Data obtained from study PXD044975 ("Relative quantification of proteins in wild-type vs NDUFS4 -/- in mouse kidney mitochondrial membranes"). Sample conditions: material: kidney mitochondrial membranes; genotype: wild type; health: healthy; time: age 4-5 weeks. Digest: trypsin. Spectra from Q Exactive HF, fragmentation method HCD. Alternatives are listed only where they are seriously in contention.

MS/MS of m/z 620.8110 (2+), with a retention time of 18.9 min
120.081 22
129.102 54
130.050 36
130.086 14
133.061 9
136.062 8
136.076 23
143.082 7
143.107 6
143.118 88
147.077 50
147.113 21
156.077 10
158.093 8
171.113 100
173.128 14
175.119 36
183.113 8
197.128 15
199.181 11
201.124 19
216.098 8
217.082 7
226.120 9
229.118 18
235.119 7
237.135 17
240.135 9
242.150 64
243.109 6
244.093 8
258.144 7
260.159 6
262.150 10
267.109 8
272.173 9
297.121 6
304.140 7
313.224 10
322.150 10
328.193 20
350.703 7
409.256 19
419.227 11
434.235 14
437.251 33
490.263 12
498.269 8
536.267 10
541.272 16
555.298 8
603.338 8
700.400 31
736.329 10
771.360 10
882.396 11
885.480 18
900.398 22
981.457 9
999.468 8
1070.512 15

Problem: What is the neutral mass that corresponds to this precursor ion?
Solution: 1239.607 Da, obtained as 2 × (m/z − 1.00728).

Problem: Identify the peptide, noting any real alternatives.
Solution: VAAVETEHGSIQ (99%)

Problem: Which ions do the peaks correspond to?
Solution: y1-NH3 130.050, a2 143.118, y1 147.077, b2 171.113, int GSI-H2O 240.135, b3 242.150, int GSI 258.144, y2 260.159, y5 541.272, y7 771.360, y8-H2O 882.396, y8 900.398, b10 981.457, y9 999.468, y10 1070.512

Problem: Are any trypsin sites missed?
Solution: No site was missed.